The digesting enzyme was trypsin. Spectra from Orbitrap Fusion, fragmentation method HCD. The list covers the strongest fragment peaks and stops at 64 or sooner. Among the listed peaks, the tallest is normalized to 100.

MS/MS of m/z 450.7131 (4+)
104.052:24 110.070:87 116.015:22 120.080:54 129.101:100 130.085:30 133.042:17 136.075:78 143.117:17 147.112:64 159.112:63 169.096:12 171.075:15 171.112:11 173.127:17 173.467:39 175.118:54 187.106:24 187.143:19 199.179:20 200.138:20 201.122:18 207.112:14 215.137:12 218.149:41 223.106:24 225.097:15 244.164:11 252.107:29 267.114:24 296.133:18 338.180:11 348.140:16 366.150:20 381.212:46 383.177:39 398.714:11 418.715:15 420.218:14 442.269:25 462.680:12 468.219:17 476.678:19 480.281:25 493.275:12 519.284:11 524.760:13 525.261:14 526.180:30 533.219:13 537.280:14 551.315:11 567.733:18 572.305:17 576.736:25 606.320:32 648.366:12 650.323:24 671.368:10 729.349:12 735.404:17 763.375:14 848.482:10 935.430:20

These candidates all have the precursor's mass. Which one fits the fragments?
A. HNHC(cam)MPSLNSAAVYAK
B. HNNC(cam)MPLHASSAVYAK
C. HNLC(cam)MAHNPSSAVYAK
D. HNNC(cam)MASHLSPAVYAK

D: HNNC(cam)MASHLSPAVYAK. Match counts for b and y ions: 6 for A, 10 for B, 7 for C and 16 for D.

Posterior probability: 99%
Peak identities:
- y1, 147.112
- y2, 218.149
- y3, 381.212
- y4, 480.281
- y5, 551.315
- y6, 648.366
- y7, 735.404
- y8, 848.482
- y9++, 493.275
- y11++, 572.305
- b2, 252.107
- b3, 366.150
- b4, 526.180
- b8++, 476.678
- b9++, 533.219
- b10++, 576.736
- y1-H2O, 129.101
- y1-NH3, 130.085
- y2-H2O, 200.138
- y2-NH3, 201.122
- b3-H2O, 348.140
- b10-H2O++, 567.733
- internal AV-CO, 143.117
- internal PA, 169.096
- internal AV, 171.112
- internal SH, 225.097
- internal ASH, 296.133
- internal SHL, 338.180
- immonium M, 104.052
- immonium H, 110.070
- immonium C(cam), 133.042
- immonium Y, 136.075